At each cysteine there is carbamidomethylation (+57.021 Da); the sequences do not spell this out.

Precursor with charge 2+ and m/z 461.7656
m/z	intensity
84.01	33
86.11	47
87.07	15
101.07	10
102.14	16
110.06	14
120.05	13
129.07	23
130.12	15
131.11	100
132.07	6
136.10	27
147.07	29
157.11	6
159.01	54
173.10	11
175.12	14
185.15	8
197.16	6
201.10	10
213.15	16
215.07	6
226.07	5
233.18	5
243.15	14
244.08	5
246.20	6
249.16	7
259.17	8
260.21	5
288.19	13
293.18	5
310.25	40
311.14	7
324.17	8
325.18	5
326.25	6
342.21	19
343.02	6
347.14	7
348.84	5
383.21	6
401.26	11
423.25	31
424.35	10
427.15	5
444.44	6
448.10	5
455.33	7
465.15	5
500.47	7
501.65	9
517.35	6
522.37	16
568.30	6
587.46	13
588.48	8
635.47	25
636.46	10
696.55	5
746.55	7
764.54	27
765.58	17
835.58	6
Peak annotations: a2+ = 131.11 | b2+ = 159.01 | immonium L/I = 86.11 | y2+ = 310.25 | y3+ = 423.25 | y1+ = 147.07 | y6+ = 764.54 | immonium Y = 136.10 | y5+ = 635.47 | y1-H2O+ = 129.07 | y6+ isotope = 765.58 | y4+ = 522.37 | b3+ = 288.19 | b4+ = 401.26 | y3+ isotope = 424.35 | y5+ isotope = 636.46 | y6-H2O+ = 746.55 | b4-H2O+ = 383.21 | y7+ = 835.58 | y2-NH3+ = 293.18
Top candidate: SAELVLYK
Probability correct: 99%
Modifications: none
Molecular formula: C43H71N9O13
Monoisotopic mass: 921.5171 Da
Share of listed intensity explained: 56%
From protein: Myosin light chain 3, related protein (TGME49_250840, S8EP93)
Species: Toxoplasma gondii
Precursor neutral mass: 921.517 Da
Residues the ladder does not order: none

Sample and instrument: Organism of origin: Toxoplasma gondii. Proteolytic enzyme: trypsin. Spectra from Orbitrap Eclipse. Low-resolution MS/MS; allow 0.5 m/z on fragment masses.